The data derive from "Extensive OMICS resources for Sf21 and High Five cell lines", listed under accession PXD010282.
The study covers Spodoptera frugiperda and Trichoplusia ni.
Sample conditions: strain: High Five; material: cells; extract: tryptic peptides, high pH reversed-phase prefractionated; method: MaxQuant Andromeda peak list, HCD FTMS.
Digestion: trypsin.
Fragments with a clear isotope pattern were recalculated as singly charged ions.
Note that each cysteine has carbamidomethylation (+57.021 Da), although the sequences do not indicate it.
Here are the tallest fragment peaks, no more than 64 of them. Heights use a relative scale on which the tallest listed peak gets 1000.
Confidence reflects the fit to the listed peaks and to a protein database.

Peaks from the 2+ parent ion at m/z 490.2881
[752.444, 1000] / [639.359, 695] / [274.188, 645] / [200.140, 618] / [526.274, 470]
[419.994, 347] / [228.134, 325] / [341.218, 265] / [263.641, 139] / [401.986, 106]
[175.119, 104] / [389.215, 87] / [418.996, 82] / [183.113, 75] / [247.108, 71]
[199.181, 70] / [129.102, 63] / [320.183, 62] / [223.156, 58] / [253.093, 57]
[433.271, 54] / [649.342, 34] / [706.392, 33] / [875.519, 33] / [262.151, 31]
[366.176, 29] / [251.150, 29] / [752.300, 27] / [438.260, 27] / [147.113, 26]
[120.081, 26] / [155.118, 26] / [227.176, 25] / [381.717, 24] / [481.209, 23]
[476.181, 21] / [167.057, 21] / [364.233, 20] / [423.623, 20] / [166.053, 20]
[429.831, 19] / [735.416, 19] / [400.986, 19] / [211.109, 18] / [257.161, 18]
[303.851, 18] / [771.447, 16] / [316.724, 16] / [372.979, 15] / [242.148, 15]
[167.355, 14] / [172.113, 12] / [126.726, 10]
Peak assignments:
  175.119 y1+
  274.188 y2+
  389.215 y3+
  526.274 y4+
  263.641 y4++
  639.359 y5+
  320.183 y5++
  752.444 y6+
  433.271 y7++
  228.134 b2+
  341.218 b3+
  706.392 b6+
  257.161 y2-NH3+
  735.416 y6-NH3+
  211.109 b2-NH3+
  200.140 a2+
  199.181 LL-CO internal
  223.156 IH-CO internal
  227.176 LL internal
  251.150 IH internal
  253.093 HD internal
  364.233 LIH internal
  366.176 IHD internal
Sequence: NLLIHDVR
Confidence: high
Also possible: none close
Mods: none
Error: +0.6 ppm
Intensity explained: 79%
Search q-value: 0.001
Residues the ladder does not order: none